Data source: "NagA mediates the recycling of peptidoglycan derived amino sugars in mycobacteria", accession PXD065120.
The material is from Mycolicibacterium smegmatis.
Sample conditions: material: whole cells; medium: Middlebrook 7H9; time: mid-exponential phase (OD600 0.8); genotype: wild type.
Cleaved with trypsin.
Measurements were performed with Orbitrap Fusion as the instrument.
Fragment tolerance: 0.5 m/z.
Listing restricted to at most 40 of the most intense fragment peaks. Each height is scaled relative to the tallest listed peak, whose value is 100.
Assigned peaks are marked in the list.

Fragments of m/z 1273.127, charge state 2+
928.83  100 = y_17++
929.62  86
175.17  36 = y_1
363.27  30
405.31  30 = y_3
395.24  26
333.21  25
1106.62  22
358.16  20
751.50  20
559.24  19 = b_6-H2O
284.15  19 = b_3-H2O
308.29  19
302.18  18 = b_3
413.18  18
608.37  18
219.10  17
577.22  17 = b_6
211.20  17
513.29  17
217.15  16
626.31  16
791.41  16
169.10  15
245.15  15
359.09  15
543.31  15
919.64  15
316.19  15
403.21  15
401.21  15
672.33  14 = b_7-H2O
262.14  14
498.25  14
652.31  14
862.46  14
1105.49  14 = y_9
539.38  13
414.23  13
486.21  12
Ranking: {"TEAM[Oxidation]AGLPPLSSGLVGFFAYDMVR": "very likely"}
Modifications: oxidation on M4; Formula: C115H177N27O34S2; Theoretical neutral mass: 2544.2393 Da; Bonds covered: 6 of 23; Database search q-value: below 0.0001; Source protein: Anthranilate synthase component 1 (trpE, A0QX93); Organism: Mycolicibacterium smegmatis; Precursor neutral mass: 2544.239 Da; Order taken from the database: T1-A3, M4-G6, P8-V15, G16-D21, M22-V23